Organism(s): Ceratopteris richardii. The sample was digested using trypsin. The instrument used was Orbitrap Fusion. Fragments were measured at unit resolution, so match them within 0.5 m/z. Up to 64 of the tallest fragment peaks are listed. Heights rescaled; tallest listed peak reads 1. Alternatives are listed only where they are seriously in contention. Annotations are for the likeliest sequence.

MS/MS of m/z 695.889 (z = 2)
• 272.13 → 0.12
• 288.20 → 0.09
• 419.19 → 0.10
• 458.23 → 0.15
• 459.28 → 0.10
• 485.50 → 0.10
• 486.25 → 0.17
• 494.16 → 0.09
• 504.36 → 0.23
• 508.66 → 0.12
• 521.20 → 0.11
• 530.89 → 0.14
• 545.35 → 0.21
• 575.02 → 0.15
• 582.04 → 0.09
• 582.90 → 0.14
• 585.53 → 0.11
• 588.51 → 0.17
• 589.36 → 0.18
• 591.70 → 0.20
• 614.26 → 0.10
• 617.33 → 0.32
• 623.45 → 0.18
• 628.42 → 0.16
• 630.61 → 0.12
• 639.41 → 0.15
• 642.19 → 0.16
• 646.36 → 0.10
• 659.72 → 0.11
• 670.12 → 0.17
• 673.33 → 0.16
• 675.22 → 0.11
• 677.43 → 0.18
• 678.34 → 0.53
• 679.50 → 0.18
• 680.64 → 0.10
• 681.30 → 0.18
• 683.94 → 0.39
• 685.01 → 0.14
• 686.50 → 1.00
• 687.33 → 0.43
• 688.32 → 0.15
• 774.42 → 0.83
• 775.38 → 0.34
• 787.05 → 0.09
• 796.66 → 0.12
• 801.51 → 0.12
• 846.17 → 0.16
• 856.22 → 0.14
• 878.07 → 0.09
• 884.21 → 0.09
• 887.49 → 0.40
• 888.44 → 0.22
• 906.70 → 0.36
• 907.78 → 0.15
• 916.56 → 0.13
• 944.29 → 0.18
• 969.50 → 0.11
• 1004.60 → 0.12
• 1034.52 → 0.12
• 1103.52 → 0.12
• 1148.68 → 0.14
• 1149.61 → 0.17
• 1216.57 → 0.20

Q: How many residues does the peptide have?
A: The peptide is 12 residues long.

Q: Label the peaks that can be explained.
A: prec-H2O++ 686.50 | y7 774.42 | y8 887.49 | y7 13C 775.38 | b5 617.33 | b4 504.36 | y8 13C 888.44 | y5 545.35 | b11 1216.57 | a5 589.36 | b4-H2O 486.25 | y6 673.33 | y10++ 575.02 | y4 458.23 | y11++ 639.41 | y10 1148.68 | y9 1034.52 | b10 1103.52 | b9 1004.60 | y2 288.20

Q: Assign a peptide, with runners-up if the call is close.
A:
  IENFITQSAVIR	near certain, 99%

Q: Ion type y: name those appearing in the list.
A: y2, y4, y5, y6, y7, y8, y9, y10 and y11.

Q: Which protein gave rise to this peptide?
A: CBS domain-containing protein (KP509_25G070800, A0A8T2RRG6), residues 209 to 220.

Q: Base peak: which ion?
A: m/z: 686.50 | Ion: prec-H2O++ | Description: the whole peptide after loss of water